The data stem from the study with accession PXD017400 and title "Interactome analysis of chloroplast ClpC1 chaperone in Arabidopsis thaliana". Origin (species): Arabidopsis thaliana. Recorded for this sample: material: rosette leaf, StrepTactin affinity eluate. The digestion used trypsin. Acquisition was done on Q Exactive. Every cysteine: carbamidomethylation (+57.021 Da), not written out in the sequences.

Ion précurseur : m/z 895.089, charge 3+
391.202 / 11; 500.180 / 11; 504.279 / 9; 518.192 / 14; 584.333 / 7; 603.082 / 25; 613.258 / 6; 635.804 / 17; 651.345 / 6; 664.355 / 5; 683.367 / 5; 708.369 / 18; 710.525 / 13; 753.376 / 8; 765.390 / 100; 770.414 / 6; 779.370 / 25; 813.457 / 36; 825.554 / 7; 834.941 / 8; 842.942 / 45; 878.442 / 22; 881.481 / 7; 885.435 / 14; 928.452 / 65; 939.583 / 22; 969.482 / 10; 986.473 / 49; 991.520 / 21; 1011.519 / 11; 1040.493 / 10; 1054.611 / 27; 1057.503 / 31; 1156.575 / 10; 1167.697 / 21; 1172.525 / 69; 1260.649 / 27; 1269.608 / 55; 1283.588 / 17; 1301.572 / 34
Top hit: VTVFHWDTPADLEDEYGGFLSER [0.99]
Modified residues: none; Formula: C122H171N29O40; Theoretical neutral mass: 2682.2238 Da; Bond coverage: 11 of 22; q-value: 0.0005; Observed mass: 2682.245 Da; Peptide ends: one end was not made by the enzyme
Annotation: y(4) at 504.279 | y(5) at 651.345 | y(6) at 708.369 | y(7) at 765.390 | b(7) at 885.435 | y(8) at 928.452 | b(8) at 986.473 | y(9) at 1057.503 | y(10) at 1172.525 | b(11) at 1269.608 | y(22)-H2O 2+ at 1283.588 | y(11) at 1301.572